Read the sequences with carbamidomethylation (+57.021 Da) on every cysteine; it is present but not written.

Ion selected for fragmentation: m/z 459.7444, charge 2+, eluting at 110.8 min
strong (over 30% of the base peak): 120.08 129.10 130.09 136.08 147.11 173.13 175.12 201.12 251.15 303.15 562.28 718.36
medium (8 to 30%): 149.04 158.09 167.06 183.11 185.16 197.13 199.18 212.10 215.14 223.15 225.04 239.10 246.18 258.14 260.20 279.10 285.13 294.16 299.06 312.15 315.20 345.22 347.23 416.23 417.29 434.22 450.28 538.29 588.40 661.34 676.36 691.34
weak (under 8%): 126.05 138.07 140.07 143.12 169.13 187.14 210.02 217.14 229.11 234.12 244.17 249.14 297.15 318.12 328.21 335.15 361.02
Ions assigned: 158.09: y1-NH3; 173.13: a2; 175.12: y1; 183.11: b2-H2O; 201.12: b2; 258.14: b3; 318.12: y2-NH3; 335.15: y2; 416.23: y7++; 434.22: y3; 562.28: y4; 661.34: y5; 718.36: y6
Assignment: SLGVQVCR (high)
Chemical formula: C37H67N13O12S | Theoretical neutral mass: 917.4753 Da | Error: -1.1 ppm | Bond coverage: 7 of 7 | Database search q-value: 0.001 | Source protein: FAD synthase (FLAD1, Q8NFF5) | Neutral mass: 917.474 Da | Stretches of unproven order: none

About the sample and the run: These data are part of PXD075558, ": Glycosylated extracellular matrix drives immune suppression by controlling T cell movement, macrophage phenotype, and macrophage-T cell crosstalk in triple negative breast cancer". Sampled organism(s): Homo sapiens. Digestion was done with trypsin. Spectra were acquired on Q Exactive.